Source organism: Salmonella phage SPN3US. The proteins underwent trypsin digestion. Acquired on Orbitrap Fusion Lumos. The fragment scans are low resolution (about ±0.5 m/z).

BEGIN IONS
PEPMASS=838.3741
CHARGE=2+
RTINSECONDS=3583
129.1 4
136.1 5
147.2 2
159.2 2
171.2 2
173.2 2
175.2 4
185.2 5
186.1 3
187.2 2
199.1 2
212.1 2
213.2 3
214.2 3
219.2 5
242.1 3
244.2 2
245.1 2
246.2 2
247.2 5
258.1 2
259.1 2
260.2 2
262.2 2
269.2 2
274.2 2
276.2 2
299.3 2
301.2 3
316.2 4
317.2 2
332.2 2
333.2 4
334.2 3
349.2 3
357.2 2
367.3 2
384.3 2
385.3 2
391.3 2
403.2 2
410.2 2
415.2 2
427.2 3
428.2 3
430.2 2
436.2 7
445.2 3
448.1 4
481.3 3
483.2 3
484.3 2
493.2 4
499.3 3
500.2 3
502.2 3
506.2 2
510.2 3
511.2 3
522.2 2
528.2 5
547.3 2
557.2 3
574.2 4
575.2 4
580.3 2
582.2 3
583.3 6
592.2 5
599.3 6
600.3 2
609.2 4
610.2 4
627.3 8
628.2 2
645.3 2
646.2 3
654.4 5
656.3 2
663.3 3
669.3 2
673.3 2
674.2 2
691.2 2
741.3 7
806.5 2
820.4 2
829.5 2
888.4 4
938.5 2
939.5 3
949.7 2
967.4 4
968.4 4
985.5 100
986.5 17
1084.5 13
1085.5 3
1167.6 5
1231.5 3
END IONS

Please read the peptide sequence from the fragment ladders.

Precursor: m/z 838.3741; charge: 2+; neutral mass: 1674.734 Da.

Beginning at water plus a proton (19.018), read the y ions from the C-terminus:
y1 175.2: +156.2 = R
y2 262.2: +87.0 = S
y3 349.2: +87.0 = S
y4 436.2: +87.0 = S
y5 583.3: +147.1 = F
y6 654.4: +71.1 = A
y7 741.3: +86.9 = S
y8 888.4: +147.1 = F
y9 985.5: +97.1 = P
y10 1084.5: +99.0 = V
y11 1231.5: +147.0 = possibly F, or M(+15.99)
Mass difference, last y ion to MH+: 444.2 = an unread stretch

b series read N-terminus first; origin at a proton (1.007):
b 260.2: +259.2 = a gap that may be C(+57.02) + V, or K/Q + M (this step gives no order)
b 445.2: +185.0 = a gap that may be A + N, or G + K/Q (this step gives no order)
b 592.2: +147.0 = possibly F, or M(+15.99)
b 691.2: +99.0 = V

The steps fix <gap 259.2><gap 185.0><gap 147.0>VPFSAFSSSR, where a mass stands for residues that they leave open.

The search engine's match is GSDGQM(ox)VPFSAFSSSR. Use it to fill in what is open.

GSD weighs 259.080, for the gap of 259.2.
GQ weighs 185.080, for the gap of 185.0.
M(ox) weighs 147.035, for the gap of 147.0.
Whole peptide: calculated 1674.731 Da, measured 1674.734.

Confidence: very strong
Annotated peaks: y1 at 175.2, y2 at 262.2, y3 at 349.2, y4 at 436.2, y5 at 583.3, y6 at 654.4, y7 at 741.3, y8 at 888.4, y9 at 985.5, y10 at 1084.5, y11 at 1231.5, b3 at 260.2, b5 at 445.2, b6 at 592.2, b7 at 691.2, y2-H2O at 244.2, y2-NH3 at 245.1, y9-H2O at 967.4, b3-H2O at 242.1, b5-H2O at 427.2, b6-H2O at 574.2, b7-H2O at 673.3, a7 at 663.3, y9 M+1 at 986.5, y10 M+1 at 1085.5